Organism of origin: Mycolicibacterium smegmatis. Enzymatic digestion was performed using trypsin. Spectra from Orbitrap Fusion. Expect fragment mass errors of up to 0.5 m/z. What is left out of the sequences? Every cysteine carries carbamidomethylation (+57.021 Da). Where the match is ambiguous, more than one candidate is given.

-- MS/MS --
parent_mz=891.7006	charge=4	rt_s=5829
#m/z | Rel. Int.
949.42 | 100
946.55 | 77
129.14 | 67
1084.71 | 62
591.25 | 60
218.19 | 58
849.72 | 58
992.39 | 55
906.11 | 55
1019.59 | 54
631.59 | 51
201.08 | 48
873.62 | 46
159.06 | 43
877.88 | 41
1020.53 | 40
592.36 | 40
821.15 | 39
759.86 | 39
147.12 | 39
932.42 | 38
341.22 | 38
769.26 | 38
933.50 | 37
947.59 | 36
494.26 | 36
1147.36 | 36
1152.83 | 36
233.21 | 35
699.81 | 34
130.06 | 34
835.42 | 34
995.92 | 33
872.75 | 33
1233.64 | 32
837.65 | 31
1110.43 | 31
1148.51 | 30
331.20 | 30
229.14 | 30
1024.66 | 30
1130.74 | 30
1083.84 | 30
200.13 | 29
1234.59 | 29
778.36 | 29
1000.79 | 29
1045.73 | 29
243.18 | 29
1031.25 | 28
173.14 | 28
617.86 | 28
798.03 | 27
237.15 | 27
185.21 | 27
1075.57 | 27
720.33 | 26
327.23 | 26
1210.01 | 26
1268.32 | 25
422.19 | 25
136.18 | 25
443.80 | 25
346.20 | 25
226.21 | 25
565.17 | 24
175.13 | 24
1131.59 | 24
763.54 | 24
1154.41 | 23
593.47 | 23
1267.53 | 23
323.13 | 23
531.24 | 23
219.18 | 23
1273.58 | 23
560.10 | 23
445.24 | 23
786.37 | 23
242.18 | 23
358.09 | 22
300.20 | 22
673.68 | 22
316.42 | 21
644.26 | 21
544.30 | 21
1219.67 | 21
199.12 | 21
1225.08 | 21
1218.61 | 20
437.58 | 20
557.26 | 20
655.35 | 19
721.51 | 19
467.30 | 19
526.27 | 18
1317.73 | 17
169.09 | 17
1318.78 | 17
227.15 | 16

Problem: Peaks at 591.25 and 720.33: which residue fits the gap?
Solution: The spacing of 129.08 matches glutamate (E), whose residue mass is 129.04.

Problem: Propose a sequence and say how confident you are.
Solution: KPDGGWGSFVSDLEVVHIGGEHIQAIDEPYIAK
Estimated probability: 99%
Other contenders: n/a

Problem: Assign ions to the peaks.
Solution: y1-H2O 129.14 | y5 591.25 | y2 218.19 | b17²⁺ 906.11 | y9 1019.59 | imm. W 159.06 | y16²⁺ 877.88 | y9 isotope 1020.53 | y15²⁺ 821.15 | y1 147.12 | b9 932.42 | b3 341.22 | y4 494.26 | b22²⁺ 1152.83 | y7 835.42 | y18²⁺ 995.92 | b12 1233.64 | b16²⁺ 837.65 | y3 331.20 | b12 isotope 1234.59 | y6 720.33 | imm. Y 136.18 | b2 226.21

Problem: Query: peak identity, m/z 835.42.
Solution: Ion y7 is the peak at m/z 835.42: the last 7 residues (DEPYIAK), charge 1+.

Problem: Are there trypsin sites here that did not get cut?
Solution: It has none.

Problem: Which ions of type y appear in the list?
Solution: y1, y2, y3, y4, y5, y6, y7, y9, y15, y16 and y18.

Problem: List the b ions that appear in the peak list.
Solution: b2, b3, b9, b12, b16, b17 and b22.